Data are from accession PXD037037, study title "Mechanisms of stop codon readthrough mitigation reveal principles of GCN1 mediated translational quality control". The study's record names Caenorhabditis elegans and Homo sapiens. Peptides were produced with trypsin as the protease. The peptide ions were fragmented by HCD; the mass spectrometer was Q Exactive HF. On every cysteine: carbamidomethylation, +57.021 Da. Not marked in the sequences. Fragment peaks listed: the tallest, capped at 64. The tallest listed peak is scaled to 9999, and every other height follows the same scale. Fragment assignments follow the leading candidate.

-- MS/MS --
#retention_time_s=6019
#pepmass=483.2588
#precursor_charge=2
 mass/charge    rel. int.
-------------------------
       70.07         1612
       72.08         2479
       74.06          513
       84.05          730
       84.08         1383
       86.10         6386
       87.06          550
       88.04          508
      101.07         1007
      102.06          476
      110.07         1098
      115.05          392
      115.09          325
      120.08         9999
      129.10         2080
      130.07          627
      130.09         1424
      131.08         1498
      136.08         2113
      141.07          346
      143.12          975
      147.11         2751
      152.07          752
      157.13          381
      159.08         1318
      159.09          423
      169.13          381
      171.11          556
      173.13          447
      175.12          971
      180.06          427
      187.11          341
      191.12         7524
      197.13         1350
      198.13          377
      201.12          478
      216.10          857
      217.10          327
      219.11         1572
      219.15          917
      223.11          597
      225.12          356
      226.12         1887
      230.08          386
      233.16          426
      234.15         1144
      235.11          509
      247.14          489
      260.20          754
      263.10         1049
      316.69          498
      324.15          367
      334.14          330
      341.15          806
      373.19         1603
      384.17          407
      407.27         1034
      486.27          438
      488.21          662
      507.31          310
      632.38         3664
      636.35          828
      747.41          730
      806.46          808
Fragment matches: 147.11 y1 | 260.20 y2 | 407.27 y3 | 632.38 y5 | 316.69 y5²⁺ | 747.41 y6 | 219.11 b2 | 334.14 b3 | 129.10 y1-H2O | 130.09 y1-NH3 | 191.12 a2 | 226.12 int. PQ | 235.11 int. FD-CO | 263.10 int. FD | 341.15 int. DPQ | 373.19 int. PQF | 486.27 int. PQFL | 488.21 int. FDPQ | 70.07 imm P | 84.05 imm Q-NH3 | 84.08 imm K-NH3 | 86.10 imm L/I | 88.04 imm D | 101.07 imm Q | 120.08 imm F
First choice: AFDPQFLK
Confidence: 98%
Modified residues: none; Calculated mass: 964.5018 Da; Error: +1.3 ppm; Matched intensity: 65%; Bonds covered: 5 of 7; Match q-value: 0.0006; Protein: ABC transporter domain-containing protein (pmp-4, O45730); Protein positions: 68-75; Organism: Caenorhabditis elegans